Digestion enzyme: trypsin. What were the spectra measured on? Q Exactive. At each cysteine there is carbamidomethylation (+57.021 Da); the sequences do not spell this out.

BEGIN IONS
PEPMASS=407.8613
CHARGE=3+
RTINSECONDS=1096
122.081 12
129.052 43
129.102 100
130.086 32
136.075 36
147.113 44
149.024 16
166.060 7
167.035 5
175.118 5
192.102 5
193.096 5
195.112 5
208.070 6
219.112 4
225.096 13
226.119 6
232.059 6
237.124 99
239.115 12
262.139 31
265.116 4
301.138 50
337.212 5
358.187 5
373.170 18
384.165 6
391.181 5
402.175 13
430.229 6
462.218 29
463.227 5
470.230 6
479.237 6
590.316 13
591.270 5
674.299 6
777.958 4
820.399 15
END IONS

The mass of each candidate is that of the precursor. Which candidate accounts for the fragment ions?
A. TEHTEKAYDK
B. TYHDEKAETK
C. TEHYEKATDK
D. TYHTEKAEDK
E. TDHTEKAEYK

TYHTEKAEDK (D).

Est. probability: 99%
What each peak is: 129.102 y1-H2O, 130.086 y1-NH3, 136.075 imm Y, 147.113 y1, 237.124 a2, 239.115 internal HT, 262.139 y2, 265.116 b2, 373.170 y3-H2O, 384.165 b3-H2O, 391.181 y3, 402.175 b3, 430.229 internal TEKA, 462.218 y4, 470.230 y8-H2O++, 479.237 y8++, 590.316 y5, 820.399 y7